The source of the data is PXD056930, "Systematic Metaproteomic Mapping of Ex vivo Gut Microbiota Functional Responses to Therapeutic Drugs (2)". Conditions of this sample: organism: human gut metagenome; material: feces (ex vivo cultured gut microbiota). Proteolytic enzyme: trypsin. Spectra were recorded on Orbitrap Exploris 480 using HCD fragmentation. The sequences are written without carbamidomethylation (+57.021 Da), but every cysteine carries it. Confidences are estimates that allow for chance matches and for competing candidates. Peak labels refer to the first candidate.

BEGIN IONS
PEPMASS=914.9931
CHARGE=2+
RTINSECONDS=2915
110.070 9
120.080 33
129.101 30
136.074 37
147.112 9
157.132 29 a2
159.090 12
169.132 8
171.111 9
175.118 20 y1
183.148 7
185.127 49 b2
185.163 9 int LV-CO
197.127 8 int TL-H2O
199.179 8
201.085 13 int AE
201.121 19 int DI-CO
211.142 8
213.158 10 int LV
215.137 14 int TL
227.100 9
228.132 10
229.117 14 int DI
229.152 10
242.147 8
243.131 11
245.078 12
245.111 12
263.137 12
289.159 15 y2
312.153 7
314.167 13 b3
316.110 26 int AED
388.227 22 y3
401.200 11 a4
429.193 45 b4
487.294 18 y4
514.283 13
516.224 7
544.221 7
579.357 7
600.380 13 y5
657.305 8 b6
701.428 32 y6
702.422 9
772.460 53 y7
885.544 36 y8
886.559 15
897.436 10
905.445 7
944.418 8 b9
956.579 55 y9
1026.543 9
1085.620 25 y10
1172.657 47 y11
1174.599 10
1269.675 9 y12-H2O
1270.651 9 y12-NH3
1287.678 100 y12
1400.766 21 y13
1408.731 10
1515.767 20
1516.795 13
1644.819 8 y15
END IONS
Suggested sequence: IAEDIDSEALATLVVNR
Conf.: 90%
Elemental formula: C78H133N21O29
Monoisotopic mass: 1827.9578 Da
Explained intensity: 66%
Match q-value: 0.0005
Neutral mass: 1827.972 Da
Residues the ladder does not order: I1-A2